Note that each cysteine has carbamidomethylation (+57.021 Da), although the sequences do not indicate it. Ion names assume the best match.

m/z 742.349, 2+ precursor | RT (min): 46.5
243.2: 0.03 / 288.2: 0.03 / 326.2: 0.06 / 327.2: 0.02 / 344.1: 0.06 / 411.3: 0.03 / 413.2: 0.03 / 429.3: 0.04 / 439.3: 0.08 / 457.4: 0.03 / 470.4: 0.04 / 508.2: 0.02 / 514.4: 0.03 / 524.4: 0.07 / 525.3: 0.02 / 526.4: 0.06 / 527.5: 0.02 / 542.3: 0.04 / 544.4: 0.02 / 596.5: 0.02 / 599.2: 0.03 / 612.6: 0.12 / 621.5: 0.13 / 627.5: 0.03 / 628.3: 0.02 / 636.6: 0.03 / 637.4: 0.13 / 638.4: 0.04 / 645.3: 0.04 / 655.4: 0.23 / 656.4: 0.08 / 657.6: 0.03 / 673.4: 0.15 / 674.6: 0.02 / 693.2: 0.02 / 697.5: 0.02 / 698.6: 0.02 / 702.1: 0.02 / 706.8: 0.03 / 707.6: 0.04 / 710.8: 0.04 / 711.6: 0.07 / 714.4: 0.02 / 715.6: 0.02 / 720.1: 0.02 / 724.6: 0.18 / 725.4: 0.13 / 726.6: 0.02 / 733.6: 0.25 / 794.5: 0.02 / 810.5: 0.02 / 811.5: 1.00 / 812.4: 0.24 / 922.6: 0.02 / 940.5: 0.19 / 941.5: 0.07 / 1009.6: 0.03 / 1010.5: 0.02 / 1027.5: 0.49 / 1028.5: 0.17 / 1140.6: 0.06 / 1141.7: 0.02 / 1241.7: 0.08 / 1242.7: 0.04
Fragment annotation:
ion	m/z
y7	811.5
y9	1027.5
precursor-H2O++	733.6
y7 13C	812.4
b6-H2O	655.4
y8	940.5
y9 13C	1028.5
b6	673.4
y11++	621.5
y11-H2O++	612.6
y11	1241.7
b4-H2O	439.3
b6-H2O 13C	656.4
y8 13C	941.5
b5-H2O	526.4
y10	1140.6
b3-H2O	326.2
a4	429.3
y4	470.4
y11 13C	1242.7
y5	599.2
b4	457.4
b2	243.2
y9++	514.4
y9-H2O	1009.6
b5	544.4
y6	714.4
y10 13C	1141.7
b5-H2O 13C	527.5
Call: LETISEPDENGNR(+10) (0.99)
PTMs: a heavy SILAC label on R13; Elemental formula: C53[13C]6H96N14[15N]4O26; Explained intensity: 73%; Bonds covered: 8 of 12; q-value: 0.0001; Protein: Pyruvate carboxylase (pycA, A0A0H3JRU9); Position in protein: 1030-1042; Species: Staphylococcus aureus; Neutral mass: 1482.683 Da; Stretches of unproven order: L1-E2, N10-R13

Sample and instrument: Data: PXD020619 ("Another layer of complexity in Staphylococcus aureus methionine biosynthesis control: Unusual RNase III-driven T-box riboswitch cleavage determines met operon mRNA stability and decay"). organism=Staphylococcus aureus subsp. aureus str. Newman. Enzyme used for proteolysis: trypsin. Ion dissociation was performed by CID. Fragment tolerance: 0.5 m/z.